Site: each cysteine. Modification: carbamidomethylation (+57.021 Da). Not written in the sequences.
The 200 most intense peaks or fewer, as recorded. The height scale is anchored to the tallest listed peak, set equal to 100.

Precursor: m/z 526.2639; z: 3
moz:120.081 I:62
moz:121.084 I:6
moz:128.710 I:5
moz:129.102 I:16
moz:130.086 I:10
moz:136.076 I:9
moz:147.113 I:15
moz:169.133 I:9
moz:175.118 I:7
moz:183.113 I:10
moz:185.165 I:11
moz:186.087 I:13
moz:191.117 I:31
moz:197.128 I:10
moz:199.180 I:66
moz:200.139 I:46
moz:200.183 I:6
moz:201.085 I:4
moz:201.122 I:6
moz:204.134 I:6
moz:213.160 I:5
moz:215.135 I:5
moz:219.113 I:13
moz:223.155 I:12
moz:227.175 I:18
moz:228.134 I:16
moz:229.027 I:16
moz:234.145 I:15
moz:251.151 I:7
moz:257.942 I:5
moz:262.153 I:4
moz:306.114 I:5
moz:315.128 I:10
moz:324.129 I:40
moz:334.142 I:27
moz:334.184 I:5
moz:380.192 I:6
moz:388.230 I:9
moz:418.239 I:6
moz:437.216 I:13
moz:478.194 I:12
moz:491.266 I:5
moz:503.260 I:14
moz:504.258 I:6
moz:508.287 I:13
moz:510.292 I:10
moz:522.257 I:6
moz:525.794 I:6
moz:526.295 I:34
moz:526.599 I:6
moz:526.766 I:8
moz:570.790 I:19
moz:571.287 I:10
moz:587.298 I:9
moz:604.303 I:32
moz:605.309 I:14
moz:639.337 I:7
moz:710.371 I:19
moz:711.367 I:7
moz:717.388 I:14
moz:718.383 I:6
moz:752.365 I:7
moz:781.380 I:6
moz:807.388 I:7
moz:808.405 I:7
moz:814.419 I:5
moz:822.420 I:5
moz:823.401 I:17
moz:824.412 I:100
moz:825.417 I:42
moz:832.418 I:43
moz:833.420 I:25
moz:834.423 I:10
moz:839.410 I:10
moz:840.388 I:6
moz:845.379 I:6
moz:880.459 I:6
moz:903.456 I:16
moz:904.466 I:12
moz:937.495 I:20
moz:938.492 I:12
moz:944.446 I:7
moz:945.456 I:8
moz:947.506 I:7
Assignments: 324.129 b3, 334.142 y3-NH3, 570.790 y10++, 129.102 y1-H2O, 147.113 y1, 219.113 b4++, 437.216 b4, 571.287 y10++ M+1, 130.086 y1-NH3, 587.298 y5, 945.456 y8 M+1, 944.446 y8, 781.380 y7-CH4SO, 204.134 y2, 845.379 y7, 522.257 y9++, 306.114 b3-H2O
Call: DAHIPVVEEHVM(+15.99)GK [99%]
Modified residues: oxidation on M12
Elemental formula: C68H109N19O22S
Monoisotopic mass: 1575.7715 Da
Mass error: -1.0 ppm
Explained intensity: 18%
Cleavages seen: 8 of 13
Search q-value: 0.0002
Order taken from the database: D1-H3, H10-M12
Likely also present: FADLTDAAAR, 2+, precursor 525.76. Ions: 175.118 y1, 388.230 y4, 503.260 y5, 604.303 y6, 717.388 y7, 832.418 y8, 903.456 y9

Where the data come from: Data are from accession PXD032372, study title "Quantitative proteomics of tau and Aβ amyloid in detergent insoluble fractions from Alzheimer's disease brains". The sample under study is from Homo sapiens. Digestion was done with trypsin. MS/MS on Orbitrap Eclipse, fragmentation by HCD.